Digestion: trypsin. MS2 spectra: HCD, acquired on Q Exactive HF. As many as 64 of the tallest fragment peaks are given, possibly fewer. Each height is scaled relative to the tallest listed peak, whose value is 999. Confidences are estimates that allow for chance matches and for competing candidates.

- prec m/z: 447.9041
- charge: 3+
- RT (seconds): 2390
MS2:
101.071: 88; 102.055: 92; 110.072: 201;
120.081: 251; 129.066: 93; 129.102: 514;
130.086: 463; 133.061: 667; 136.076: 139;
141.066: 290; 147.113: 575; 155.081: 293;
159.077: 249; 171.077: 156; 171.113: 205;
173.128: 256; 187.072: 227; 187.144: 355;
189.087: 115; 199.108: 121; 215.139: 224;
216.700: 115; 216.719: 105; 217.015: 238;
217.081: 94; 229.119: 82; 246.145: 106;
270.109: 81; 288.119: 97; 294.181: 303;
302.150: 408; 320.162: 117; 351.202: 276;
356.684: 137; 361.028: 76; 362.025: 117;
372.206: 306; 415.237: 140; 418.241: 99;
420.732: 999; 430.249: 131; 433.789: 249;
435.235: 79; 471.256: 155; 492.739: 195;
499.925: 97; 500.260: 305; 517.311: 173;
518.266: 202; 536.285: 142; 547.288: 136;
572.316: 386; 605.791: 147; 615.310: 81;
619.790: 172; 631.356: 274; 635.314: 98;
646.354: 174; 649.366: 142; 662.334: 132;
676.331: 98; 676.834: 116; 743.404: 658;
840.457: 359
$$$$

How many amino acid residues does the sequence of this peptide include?
12 residues.

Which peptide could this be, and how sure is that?
ADTLTPPEVDRK
Estimated probability: 99%

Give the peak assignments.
{"y7^2": 420.732, "y6": 743.404, "y1": 147.113, "y1-H2O": 129.102, "y1-NH3": 130.086, "y7": 840.457, "y6^2": 372.206, "a2": 159.077, "b2": 187.072, "y5": 646.354, "y4": 517.311, "y8^2": 471.256, "y3": 418.241, "b3": 288.119, "E immonium": 102.055, "b3-H2O": 270.109}

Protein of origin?
Septin-4 (Septin4, P28661), residues 291 to 302.